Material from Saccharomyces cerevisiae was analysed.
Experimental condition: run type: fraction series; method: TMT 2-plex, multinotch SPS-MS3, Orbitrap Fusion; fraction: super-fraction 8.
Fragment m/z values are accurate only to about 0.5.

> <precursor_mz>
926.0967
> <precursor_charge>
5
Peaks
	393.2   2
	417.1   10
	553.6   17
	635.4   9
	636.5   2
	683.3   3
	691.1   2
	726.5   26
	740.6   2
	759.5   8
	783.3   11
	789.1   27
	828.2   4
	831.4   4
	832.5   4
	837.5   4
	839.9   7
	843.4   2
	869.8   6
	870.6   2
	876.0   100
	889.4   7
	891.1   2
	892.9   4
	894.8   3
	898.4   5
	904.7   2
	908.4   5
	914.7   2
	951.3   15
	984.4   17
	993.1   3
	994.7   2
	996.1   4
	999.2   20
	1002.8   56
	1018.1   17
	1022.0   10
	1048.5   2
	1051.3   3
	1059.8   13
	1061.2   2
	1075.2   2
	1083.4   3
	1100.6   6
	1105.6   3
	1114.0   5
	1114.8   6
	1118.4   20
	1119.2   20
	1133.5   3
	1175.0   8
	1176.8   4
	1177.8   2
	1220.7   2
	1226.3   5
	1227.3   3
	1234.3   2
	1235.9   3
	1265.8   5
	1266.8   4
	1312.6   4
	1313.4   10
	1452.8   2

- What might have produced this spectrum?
  1. [+229.1629]-YIEPSNNK[+229.1629]GDK[+229.1629]LEVSFDPEVILAC[+57.0215]DTGDNK[+229.1629]VSR (confident, 99%)

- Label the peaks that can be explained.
  393.2: b_1
417.1: y_5^2
553.6: y_8^2
635.4: b_3
636.5: b_3 M+1
726.5: y_11^2
783.3: y_12^2
789.1: b_10^2
832.5: y_5
1022.0: b_21^3
1059.8: y_17^2
1105.6: y_8
1175.0: b_25^3
1176.8: y_19^2
1220.7: y_9

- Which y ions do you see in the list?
  y5, y8, y9, y11, y12, y17 and y19.

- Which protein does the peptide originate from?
  Protein PBN1 (PBN1, P25580), residues 309 to 341.